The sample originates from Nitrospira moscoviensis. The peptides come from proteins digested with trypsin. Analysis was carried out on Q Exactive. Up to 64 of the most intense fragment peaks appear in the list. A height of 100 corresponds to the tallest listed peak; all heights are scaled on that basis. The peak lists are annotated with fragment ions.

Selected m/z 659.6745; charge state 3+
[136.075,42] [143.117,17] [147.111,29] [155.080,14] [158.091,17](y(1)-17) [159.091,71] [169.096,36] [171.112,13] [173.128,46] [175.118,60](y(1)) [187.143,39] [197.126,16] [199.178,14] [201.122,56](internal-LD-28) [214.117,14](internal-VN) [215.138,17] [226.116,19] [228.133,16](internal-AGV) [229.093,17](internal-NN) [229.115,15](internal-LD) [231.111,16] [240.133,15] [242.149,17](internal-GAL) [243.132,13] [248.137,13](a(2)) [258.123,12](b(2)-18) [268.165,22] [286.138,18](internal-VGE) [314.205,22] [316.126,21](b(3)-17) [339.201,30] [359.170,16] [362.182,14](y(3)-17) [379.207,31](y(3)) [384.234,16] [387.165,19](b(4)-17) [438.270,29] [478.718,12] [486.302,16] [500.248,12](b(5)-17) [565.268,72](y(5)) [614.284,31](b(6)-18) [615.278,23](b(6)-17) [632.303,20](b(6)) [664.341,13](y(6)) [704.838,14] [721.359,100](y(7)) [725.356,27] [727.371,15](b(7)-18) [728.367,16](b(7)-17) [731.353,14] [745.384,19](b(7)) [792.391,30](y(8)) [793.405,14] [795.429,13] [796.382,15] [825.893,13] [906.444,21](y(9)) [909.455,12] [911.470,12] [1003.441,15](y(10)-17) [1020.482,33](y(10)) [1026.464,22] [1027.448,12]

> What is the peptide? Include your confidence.
1) QFGALDILVNNAGVGEFGR 99%